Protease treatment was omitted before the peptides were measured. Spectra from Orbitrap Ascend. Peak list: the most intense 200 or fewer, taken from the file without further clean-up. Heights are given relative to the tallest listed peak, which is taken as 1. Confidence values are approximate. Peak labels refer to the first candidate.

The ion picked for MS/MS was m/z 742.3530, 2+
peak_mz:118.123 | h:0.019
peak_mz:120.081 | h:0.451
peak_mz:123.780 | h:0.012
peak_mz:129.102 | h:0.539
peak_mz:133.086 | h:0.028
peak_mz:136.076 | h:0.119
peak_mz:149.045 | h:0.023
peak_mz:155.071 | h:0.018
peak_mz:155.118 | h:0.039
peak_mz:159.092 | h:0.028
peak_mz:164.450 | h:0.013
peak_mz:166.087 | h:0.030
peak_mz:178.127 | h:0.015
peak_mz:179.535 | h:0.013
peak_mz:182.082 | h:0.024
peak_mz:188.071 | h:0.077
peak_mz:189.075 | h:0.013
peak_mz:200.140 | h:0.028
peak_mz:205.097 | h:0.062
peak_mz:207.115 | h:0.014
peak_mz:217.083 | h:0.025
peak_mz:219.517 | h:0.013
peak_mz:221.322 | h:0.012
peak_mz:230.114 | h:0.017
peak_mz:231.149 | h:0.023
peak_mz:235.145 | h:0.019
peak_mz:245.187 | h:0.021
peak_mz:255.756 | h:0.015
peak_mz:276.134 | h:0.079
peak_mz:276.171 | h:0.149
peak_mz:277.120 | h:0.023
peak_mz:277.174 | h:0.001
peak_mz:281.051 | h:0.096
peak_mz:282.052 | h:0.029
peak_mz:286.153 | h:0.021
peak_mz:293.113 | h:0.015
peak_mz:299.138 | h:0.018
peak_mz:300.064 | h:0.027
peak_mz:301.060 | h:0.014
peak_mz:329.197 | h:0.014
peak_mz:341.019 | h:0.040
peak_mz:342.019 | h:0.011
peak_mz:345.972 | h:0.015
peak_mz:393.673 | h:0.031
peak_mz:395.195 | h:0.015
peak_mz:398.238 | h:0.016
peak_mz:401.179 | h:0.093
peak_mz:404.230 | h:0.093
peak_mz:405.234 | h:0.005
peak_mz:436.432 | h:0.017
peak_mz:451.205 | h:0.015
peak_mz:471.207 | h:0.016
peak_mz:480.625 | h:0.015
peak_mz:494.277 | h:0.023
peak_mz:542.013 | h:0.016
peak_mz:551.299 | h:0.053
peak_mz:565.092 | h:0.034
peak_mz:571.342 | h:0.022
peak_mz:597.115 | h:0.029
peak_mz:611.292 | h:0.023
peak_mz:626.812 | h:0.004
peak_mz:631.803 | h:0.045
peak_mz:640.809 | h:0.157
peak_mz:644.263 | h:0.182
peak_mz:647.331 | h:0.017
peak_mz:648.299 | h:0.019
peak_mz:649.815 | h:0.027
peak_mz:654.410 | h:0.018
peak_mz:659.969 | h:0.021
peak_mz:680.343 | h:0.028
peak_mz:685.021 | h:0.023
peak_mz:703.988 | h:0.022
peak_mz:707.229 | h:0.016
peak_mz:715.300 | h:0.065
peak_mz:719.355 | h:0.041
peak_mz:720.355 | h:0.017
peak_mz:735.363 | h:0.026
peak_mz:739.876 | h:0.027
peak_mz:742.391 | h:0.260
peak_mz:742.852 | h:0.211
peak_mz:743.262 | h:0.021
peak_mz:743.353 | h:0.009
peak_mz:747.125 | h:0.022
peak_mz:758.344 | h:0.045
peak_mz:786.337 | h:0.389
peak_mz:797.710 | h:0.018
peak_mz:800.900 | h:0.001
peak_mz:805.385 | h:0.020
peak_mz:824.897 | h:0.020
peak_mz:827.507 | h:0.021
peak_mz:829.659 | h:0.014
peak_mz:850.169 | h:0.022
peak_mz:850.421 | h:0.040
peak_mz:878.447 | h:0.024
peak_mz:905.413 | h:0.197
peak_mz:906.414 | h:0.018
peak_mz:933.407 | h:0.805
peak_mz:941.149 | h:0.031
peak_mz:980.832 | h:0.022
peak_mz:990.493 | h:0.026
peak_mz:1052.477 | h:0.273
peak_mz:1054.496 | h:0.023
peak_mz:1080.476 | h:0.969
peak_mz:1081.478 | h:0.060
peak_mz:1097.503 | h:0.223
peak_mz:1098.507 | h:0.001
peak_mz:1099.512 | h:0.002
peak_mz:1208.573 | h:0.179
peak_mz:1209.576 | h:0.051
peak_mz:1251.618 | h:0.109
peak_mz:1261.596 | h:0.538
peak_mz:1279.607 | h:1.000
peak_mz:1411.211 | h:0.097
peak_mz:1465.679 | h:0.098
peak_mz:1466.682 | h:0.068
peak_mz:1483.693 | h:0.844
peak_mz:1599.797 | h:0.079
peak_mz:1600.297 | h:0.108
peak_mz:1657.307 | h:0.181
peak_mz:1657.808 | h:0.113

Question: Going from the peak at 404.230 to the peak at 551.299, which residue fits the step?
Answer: A residue mass of 147.068, that of phenylalanine (F), matches the observed gap of 147.069.

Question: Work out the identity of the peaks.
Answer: y1 +W at 205.097; y2 +A at 276.134; y3 +K at 404.230; y4 +F at 551.299; b2 +RE at 286.153; b3 +D at 401.179; b5 +QD at 644.263; b6 +A at 715.300; b7 +A at 786.337; b7(2+) at 393.673; b8 +F at 933.407; b9 +F at 1080.476; b10 +K at 1208.573; b11 +A at 1279.607; b11-H2O at 1261.596; a7 at 758.344; a8 at 905.413; a9 at 1052.477; a11 at 1251.618; precursor at 1483.693; int(KA) at 200.140; int(FK) at 276.171; int(AFFK) at 494.277; F immonium at 120.081; W immonium at 159.092; int(FK) iso1 at 277.174; y3 iso1 at 405.234; a8 iso1 at 906.414; b9 iso1 at 1081.478; b10 iso1 at 1209.576

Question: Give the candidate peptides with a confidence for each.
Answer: {"REDQDAAFFKAW": 0.99}

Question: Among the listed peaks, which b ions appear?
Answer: b2, b3, b5, b6, b7, b8, b9, b10 and b11.

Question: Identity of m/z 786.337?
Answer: The peak at m/z 786.337 comes from b7, that is, the first 7 residues (REDQDAA), charge 1+.

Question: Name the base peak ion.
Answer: The peak at m/z 1279.607 is assigned to b11, which represents the first 11 residues (REDQDAAFFKA), charge 1+.

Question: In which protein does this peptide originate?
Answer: Interferon regulatory factor 9 (IRF9, Q00978), residues 51 to 62.